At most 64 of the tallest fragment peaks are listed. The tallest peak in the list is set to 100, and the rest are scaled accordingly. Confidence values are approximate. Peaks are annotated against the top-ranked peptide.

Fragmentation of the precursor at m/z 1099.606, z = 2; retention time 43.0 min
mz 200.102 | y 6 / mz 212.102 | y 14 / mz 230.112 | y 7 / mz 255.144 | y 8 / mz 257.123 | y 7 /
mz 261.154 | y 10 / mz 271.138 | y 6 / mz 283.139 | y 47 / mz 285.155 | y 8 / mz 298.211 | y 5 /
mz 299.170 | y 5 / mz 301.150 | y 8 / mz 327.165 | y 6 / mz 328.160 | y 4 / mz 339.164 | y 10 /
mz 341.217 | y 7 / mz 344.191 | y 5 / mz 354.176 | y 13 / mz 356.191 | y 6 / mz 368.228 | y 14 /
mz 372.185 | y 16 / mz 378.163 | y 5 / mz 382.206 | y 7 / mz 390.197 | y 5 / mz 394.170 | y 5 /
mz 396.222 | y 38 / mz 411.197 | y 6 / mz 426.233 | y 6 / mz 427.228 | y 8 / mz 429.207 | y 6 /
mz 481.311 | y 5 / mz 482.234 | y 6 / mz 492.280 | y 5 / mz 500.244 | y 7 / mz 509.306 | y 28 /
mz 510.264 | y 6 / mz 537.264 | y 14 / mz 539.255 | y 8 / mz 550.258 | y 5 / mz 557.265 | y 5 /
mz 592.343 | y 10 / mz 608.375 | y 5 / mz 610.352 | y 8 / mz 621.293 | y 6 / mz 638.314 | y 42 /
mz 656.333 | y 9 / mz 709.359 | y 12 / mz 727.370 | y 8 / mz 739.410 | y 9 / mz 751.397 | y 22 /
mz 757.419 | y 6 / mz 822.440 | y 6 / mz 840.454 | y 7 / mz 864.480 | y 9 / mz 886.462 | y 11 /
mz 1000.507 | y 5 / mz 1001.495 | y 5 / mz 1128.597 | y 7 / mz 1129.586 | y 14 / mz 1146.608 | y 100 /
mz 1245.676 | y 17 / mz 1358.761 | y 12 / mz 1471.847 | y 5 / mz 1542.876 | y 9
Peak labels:
ion	m/z
y2+	261.154
y3+	390.197
y4+	537.264
y5+	638.314
y6+	751.397
y7+	864.480
y10+	1146.608
y11+	1245.676
y12+	1358.761
y13+	1471.847
y14+	1542.876
b3+	230.112
b4+	301.150
b5+	372.185
b6+	500.244
b7+	557.265
b8+	656.333
b9+	727.370
b10+	840.454
y10-H2O+	1128.597
y10-NH3+	1129.586
b3-H2O+	212.102
b4-H2O+	283.139
b5-H2O+	354.176
b6-H2O+	482.234
b7-H2O+	539.255
b9-H2O+	709.359
b10-H2O+	822.440
a5+	344.191
internal-AQ	200.102
internal-AQG	257.123
internal-AAQ	271.138
internal-QGV	285.155
internal-AIL	298.211
internal-GQI	299.170
internal-AAQG	328.160
internal-GVAI	341.217
internal-AQGV	356.191
internal-TFE	378.163
internal-VPGQ	382.206
internal-PGQI	396.222
internal-PGQII	509.306
internal-PGQIIT	610.352
Ranking:
  AGTAAQGVAILVPGQIITFENK (99%)
Chemical formula: C99H164N26O30 | Theoretical neutral mass: 2197.2107 Da | Cleavages seen: 16 of 21 | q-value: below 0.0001 | Source protein: DEAD/DEAH box helicase domain protein (Fjoh_3576, A5FDX5) | Position in protein: 721-742

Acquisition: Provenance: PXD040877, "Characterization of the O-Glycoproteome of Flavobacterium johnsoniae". In terms of species, the sample is from Flavobacterium johnsoniae UW101. Sample conditions: strain: UW101; material: soluble fraction; extract: SDS-PAGE gel bands, trypsin digest. The digesting enzyme was trypsin. Instrument = Orbitrap Fusion Lumos.